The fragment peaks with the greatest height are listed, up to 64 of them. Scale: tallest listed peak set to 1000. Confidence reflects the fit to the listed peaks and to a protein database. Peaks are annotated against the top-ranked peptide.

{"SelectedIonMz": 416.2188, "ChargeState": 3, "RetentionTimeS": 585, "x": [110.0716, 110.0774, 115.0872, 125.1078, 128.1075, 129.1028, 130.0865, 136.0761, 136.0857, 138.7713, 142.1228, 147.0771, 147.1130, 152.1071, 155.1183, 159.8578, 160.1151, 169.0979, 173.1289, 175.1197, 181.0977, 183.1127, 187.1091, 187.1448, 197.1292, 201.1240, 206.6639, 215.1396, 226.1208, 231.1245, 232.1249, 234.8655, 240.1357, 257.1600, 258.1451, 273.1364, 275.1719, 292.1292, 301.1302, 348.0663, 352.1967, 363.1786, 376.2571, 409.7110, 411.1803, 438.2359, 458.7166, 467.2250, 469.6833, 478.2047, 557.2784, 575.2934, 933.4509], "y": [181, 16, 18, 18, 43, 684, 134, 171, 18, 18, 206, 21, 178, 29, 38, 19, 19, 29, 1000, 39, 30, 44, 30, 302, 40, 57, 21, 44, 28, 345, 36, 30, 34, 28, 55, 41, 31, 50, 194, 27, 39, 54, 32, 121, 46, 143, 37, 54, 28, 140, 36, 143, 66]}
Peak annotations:
147.1130  y1
275.1719  y2
438.2359  y3
575.2934  y4
352.1967  y5++
409.7110  y6++
933.4509  y7
467.2250  y7++
215.1396  b2
129.1028  y1-H2O
130.0865  y1-NH3
257.1600  y2-H2O
258.1451  y2-NH3
458.7166  y7-NH3++
197.1292  b2-H2O
187.1448  a2
110.0716  immonium H
136.0761  immonium Y
Possible sequences:
#1 ITVDDKHYQK | secure, 99%
Modifications: none | Chemical formula: C55H87N15O18 | Calculated mass: 1245.6354 Da | Bond coverage: 8 of 9 | Source protein: Alpha-S2-casein (CSN1S2, P02663) | Species: Bos taurus | Measured neutral mass: 1245.635 Da | Order not fixed by the main ion series: I1-T2

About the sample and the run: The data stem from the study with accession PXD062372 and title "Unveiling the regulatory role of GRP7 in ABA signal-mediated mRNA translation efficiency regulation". Organism: Arabidopsis thaliana. The sample: material: seedlings, 3 days old; strain: Col-0; genotype: pACTIN2::FLAG-eL18y transgenic; extract: anti-FLAG immunoprecipitate; method: in-gel digest, nanoLC-MS/MS Q Exactive. Cleavage enzyme: trypsin. The experiment used HCD for fragmentation.